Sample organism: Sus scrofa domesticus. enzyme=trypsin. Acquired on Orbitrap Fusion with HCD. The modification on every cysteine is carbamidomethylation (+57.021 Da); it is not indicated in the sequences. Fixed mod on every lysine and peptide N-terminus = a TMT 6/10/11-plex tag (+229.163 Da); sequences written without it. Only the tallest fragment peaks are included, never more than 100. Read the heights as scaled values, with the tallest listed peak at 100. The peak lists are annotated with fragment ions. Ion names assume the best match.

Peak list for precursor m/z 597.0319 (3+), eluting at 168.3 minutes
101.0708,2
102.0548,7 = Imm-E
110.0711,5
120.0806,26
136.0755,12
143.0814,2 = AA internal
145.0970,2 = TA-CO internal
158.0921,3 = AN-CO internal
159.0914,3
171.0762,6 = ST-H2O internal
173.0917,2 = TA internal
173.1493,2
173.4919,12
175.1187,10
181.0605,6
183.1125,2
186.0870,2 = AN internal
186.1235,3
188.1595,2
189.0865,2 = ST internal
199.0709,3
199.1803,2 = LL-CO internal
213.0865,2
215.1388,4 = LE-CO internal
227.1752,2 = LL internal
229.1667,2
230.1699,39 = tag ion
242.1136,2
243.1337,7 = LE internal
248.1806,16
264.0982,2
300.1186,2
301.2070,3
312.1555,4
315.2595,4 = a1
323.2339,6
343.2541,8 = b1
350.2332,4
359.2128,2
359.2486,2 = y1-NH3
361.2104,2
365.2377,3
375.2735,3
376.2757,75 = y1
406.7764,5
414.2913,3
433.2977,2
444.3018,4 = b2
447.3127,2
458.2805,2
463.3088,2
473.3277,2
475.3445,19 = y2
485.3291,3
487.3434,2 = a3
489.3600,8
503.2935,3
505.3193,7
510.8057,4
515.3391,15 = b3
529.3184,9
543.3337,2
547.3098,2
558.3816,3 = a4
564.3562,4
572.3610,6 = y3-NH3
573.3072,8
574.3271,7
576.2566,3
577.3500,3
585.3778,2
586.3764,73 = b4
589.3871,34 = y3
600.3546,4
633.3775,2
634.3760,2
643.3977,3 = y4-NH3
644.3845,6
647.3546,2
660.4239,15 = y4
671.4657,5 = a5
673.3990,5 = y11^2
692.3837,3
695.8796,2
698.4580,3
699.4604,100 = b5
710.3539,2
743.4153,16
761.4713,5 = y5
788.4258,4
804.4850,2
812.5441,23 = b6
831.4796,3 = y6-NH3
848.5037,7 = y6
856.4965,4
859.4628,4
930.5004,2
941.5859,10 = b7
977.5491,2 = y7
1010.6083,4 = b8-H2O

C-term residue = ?
Lysine, written K.

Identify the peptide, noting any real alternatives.
LTAALLESTANVK
Confidence: secure
Close rivals: none found